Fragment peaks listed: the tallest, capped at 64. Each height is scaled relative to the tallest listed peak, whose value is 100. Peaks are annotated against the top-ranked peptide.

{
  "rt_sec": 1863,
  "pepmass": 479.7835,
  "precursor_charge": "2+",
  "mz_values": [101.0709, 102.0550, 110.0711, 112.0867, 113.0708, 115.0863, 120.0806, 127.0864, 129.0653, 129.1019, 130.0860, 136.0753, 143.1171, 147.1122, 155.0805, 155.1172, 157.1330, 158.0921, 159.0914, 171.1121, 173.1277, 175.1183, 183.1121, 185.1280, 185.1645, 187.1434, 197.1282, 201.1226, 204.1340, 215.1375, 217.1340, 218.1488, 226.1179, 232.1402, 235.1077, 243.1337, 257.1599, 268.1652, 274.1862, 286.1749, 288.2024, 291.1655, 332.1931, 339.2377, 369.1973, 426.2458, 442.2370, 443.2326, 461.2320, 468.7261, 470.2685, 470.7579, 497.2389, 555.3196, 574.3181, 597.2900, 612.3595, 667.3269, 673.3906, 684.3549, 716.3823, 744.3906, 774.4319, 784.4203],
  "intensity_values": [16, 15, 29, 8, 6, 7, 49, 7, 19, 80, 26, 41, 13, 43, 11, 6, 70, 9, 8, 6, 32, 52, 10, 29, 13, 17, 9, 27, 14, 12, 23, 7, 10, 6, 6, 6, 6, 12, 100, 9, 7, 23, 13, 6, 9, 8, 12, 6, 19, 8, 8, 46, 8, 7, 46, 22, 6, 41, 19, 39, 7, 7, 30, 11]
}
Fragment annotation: 147.1122 is y1; 218.1488 is y2; 332.1931 is y3; 461.2320 is y4; 574.3181 is y5; 673.3906 is y6; 774.4319 is y7; 185.1280 is b2; 286.1749 is b3; 129.1019 is y1-18; 130.0860 is y1-17; 201.1226 is y2-17; 268.1652 is b3-18; 157.1330 is a2; 102.0550 is imm(E)
Peptide matches:
1. ALTVIENAK (confidence 0.99)
Chemical formula: C42H75N11O14 | Share of listed intensity explained: 35% | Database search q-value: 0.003 | Residues the ladder does not order: A1-L2

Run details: The proteins had been digested by trypsin. Measurements were performed with Q Exactive HF as the instrument.